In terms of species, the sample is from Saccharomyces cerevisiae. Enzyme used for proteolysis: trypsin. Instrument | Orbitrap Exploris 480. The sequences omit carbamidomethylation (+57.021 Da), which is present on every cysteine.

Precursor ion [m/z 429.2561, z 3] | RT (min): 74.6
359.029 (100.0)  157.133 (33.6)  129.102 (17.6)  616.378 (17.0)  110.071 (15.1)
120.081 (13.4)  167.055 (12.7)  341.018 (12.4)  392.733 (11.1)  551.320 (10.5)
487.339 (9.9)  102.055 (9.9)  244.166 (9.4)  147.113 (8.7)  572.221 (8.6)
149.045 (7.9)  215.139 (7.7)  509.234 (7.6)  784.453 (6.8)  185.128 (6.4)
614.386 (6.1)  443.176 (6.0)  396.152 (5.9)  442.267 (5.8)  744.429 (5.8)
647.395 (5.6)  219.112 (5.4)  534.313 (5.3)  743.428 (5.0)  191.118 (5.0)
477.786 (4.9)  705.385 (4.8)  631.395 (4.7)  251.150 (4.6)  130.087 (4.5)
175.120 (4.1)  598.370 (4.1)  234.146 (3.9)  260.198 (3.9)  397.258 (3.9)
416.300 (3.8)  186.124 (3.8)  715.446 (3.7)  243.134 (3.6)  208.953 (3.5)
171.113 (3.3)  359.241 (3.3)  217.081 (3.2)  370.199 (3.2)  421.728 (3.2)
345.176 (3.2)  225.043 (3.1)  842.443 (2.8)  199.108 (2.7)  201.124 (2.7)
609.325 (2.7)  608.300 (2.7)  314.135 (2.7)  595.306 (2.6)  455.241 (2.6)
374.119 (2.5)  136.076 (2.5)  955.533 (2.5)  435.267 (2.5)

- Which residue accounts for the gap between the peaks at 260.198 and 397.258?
  gap=137.060; residue=histidine (H); residue mass=137.059

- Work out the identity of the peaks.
  y1	147.113
y2	260.198
y3	397.258
y4	534.313
y5	647.395
y6	784.453
y6^2+	392.733
y7^2+	442.267
y8^2+	477.786
y9^2+	551.320
b2	185.128
y1-18	129.102
y1-17	130.087
a2	157.133
internal FAVH	455.241
H immonium	110.071
F immonium	120.081

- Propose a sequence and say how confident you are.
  {"AIFAVHLHHLK": "near certain"}

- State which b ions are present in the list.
  b2.